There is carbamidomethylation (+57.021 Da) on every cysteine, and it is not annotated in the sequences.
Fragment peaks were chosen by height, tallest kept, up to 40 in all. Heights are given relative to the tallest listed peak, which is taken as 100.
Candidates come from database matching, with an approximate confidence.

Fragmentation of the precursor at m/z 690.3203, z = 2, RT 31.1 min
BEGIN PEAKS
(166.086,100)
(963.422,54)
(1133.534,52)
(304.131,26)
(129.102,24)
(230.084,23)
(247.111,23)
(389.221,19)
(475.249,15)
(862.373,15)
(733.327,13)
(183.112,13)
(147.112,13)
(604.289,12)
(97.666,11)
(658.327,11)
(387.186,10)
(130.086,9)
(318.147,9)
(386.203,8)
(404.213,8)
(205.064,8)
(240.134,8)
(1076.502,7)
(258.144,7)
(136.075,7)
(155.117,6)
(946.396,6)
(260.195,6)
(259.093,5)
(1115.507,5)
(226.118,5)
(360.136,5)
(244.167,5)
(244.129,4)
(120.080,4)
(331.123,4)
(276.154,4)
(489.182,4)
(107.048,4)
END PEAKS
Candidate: VM[Oxidation]GITQ[Deamidated]EQ[Deamidated]AQEK (0.99)
Calculated mass: 1378.6286 Da | Precursor error: -1.9 ppm | Intensity explained: 63% | Backbone bonds with an ion: 10 of 11 | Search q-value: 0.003 | Measured neutral mass: 1378.626 Da | Residues the ladder does not order: V1-M2
Labelled peaks: y8 = 963.422; y10 = 1133.534; b3 = 304.131; y1-H2O = 129.102; b2 = 247.111; y4 = 475.249; y7 = 862.373; y6 = 733.327; b2-CH4SO = 183.112; y1 = 147.112; y5 = 604.289; y3-NH3 = 387.186; y1-NH3 = 130.086; int(M[Oxidation]GI) = 318.147; y3-H2O = 386.203; y3 = 404.213; int(M[Oxidation]G) = 205.064; b3-CH4SO = 240.134; y9 = 1076.502; y2-H2O = 258.144; y8-NH3 = 946.396; int(Q[Deamidated]E) = 259.093; y10-H2O = 1115.507; int(TQ[Deamidated]E) = 360.136; y2 = 276.154; int(TQ[Deamidated]EQ[Deamidated]) = 489.182

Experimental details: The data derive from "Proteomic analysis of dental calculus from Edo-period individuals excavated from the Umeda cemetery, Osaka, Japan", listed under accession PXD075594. Sample conditions: organism: Homo sapiens; material: dental calculus (archaeological). Enzyme used for proteolysis: trypsin. How were the spectra acquired? On Q Exactive Plus, using HCD.